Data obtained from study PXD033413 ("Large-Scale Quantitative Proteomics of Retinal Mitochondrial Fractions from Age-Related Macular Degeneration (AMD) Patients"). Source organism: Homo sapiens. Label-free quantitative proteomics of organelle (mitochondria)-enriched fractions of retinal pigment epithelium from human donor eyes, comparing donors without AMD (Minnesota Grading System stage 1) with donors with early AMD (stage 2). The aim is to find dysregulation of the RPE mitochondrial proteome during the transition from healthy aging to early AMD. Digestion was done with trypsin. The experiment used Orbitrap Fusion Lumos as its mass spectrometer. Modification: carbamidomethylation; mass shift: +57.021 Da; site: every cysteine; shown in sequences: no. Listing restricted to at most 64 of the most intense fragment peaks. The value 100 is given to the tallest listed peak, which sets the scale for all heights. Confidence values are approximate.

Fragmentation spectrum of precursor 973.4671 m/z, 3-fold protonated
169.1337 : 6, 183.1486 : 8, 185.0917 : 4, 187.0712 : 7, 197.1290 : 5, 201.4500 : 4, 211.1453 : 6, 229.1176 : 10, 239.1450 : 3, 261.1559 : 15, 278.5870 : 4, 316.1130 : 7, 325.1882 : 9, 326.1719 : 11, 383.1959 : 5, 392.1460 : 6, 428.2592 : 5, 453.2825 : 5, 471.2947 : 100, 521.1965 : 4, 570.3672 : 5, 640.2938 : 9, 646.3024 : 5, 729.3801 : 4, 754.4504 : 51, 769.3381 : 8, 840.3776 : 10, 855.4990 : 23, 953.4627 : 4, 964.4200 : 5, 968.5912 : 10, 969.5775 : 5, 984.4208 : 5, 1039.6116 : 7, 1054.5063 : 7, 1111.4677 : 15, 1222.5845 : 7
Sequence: VEFDEEFSGAPVEGAGEEALTPSVPINK (90%)
Modifications: none | Formula: C129H196N30O47 | Monoisotopic mass: 2917.3869 Da | Precursor error: -2.5 ppm | Bonds covered: 9 of 27 | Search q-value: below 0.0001 | From protein: DNA topoisomerase 2-beta (TOP2B, Q02880) | Order not shown by the fragments: V1-E2, F3-A10, P11-E18, P22-S23, P25-I26, N27-K28
Interpreted peaks: int. PV-CO at 169.1337; int. PI-CO at 183.1486; int. PS at 185.0917; int. EG at 187.0712; int. PV at 197.1290; int. PI at 211.1453; b2 at 229.1176; y2 at 261.1559; int. GEE at 316.1130; int. PIN at 325.1882; int. PVE at 326.1719; int. PVEG at 383.1959; int. EFD at 392.1460; y8²⁺ at 428.2592; y4-H2O at 453.2825; y4 at 471.2947; y5 at 570.3672; y7 at 754.4504; y8 at 855.4990; y9 at 968.5912; y10 at 1039.6116; b10 at 1111.4677